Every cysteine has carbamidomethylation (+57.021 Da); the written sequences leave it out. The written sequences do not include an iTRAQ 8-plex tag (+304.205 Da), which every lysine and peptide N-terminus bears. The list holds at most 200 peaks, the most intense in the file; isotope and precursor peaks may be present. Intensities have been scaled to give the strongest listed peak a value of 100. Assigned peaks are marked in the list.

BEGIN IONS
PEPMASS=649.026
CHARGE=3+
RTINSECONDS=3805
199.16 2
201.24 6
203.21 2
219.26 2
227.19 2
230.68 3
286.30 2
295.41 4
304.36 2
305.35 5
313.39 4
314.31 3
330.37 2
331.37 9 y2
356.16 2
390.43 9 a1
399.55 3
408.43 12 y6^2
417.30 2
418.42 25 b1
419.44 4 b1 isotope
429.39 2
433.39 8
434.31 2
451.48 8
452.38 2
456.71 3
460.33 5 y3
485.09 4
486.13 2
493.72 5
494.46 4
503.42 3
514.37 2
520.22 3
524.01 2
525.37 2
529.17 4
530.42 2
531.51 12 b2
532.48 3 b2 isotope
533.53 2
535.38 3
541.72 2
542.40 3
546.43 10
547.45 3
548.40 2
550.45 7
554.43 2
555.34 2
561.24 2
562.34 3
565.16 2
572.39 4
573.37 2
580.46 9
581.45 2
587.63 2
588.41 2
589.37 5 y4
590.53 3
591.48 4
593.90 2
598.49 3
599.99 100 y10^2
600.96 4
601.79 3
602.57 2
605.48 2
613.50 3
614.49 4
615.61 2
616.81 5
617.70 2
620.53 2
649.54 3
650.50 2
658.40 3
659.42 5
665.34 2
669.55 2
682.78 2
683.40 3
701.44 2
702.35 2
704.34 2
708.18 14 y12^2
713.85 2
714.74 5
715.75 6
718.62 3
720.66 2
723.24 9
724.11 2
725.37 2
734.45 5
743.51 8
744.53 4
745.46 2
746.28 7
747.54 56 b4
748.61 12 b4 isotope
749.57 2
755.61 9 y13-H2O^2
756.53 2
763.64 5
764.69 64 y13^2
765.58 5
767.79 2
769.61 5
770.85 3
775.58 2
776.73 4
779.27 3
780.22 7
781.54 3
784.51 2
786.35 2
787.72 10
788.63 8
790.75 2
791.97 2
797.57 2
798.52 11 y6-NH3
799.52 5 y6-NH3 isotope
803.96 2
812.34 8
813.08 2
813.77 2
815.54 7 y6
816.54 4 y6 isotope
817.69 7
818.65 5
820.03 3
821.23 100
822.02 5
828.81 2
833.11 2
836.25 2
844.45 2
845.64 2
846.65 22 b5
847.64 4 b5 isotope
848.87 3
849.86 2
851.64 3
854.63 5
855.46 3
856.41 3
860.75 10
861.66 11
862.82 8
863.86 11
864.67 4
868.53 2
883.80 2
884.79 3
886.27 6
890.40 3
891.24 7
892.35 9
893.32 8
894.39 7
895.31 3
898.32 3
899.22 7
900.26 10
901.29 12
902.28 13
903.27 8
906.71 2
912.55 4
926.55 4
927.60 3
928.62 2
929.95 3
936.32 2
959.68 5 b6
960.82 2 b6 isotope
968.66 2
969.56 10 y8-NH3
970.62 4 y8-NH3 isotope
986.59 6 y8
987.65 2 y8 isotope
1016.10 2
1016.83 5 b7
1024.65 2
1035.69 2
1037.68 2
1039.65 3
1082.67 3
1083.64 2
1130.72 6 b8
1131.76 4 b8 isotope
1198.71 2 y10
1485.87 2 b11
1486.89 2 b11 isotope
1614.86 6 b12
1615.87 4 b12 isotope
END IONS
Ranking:
#1 IITDVIGNPEEERR [99%]
PTMs: only the fixed ones | Elemental formula: C76[13C]7H141N24[15N]O28 | Calculated mass: 1944.0583 Da | Explained intensity: 39% | Bonds covered: 10 of 13 | Protein match: SWI/SNF-related matrix-associated actin-dependent regulator of chromatin subfamily D member 2 (Smarcd2, O54772) | Precursor neutral mass: 1944.056 Da | Order taken from the database: T3-D4, P9-E10

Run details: Biological source: Rattus rattus. Conditions of this sample: material: INS-1E insulinoma cells; strain: INS-1E. The digestion used trypsin. For these measurements the instrument was LTQ Orbitrap Velos and fragmentation was done by CID. MS2 resolution: low (0.5 m/z tolerance).